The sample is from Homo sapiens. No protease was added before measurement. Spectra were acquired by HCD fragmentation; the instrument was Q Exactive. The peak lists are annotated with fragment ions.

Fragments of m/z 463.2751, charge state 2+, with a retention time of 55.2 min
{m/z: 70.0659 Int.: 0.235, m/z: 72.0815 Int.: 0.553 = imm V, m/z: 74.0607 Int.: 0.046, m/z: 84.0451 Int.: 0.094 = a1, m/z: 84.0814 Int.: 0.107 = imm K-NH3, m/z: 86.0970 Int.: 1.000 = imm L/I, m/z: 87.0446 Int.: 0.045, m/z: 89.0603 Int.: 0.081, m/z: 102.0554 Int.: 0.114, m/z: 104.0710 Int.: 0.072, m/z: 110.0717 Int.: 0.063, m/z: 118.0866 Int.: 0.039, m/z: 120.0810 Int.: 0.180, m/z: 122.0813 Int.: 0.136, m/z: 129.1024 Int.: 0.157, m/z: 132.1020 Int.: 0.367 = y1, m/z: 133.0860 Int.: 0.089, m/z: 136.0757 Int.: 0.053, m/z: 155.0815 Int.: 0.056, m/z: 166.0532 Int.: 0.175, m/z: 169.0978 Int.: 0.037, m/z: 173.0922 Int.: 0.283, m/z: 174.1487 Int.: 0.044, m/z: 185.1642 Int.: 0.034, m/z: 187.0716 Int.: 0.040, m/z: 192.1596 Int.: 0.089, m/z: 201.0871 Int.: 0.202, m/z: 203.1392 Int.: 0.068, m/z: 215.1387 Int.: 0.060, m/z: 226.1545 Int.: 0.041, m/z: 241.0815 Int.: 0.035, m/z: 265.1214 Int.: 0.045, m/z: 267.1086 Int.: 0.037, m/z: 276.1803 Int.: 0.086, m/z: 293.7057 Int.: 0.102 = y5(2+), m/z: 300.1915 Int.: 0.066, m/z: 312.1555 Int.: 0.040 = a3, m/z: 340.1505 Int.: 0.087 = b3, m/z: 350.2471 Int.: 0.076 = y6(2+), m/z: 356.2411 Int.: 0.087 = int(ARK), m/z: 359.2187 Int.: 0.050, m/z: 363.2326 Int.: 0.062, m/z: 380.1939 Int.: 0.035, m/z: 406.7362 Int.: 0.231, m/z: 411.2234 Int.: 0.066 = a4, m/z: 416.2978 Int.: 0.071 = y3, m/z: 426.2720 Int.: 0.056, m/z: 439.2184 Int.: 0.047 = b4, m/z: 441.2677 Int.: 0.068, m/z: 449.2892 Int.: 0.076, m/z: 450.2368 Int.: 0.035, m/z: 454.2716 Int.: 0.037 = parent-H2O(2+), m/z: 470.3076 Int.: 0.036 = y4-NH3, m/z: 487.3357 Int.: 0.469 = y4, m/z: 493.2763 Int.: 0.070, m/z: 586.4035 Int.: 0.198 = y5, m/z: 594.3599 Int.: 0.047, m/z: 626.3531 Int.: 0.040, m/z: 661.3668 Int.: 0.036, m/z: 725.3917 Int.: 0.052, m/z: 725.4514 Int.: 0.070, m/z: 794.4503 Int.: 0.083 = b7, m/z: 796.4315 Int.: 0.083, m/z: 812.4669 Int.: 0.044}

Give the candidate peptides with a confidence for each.
* (-17.03)-QDLVARKL [0.95]

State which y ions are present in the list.
y1, y3, y4, y5 and y6.

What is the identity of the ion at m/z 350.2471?
The peak at m/z 350.2471 is assigned to y6(2+), which represents the last 6 residues (LVARKL), charge 2+.

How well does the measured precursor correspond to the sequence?
Calculation gives m/z 463.2769, hence an error of -3.9 ppm.